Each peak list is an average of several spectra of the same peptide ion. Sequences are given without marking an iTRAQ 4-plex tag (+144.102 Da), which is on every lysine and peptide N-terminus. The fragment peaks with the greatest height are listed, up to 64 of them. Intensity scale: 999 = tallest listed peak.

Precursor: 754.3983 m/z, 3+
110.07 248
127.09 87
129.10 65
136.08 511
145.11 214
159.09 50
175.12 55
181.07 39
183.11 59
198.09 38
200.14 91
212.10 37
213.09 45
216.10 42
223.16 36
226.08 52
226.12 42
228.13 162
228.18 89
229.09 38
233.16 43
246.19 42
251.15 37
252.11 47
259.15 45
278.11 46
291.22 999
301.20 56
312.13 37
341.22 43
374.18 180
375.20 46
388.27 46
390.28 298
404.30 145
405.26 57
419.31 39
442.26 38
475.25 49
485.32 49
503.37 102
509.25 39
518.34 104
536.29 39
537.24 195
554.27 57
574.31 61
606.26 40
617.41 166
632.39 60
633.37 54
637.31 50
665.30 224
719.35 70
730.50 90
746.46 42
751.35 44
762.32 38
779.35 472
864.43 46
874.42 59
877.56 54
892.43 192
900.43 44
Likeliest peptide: NDYQNIYNNTFLNLVK
Estimated probability: 0.99
Peak assignments:
* 291.22 = y(1)
* 136.08 = imm. Y
* 779.35 = b(5)
* 390.28 = y(2)
* 665.30 = b(4)
* 145.11 = tag ion
* 537.24 = b(3)
* 892.43 = b(6)
* 374.18 = b(2)
* 617.41 = y(4)
* 228.13 = int(NI)
* 503.37 = y(3)
* 200.14 = int(NI-CO)
* 730.50 = y(5)
* 874.42 = b(6)-H2O
* 877.56 = y(6)
* 637.31 = a(4)
* 375.20 = int(FLN)
* 278.11 = int(YN)
* 864.43 = a(6)
* 259.15 = b(1)
* 751.35 = a(5)
* 341.22 = int(LNL)
* 216.10 = int(NT)
* 509.25 = a(3)
* 762.32 = b(5)-NH3
* 229.09 = int(NN)
* 198.09 = int(NT-H2O)

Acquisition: Sample: Plasmodium falciparum. Fragmentation: HCD.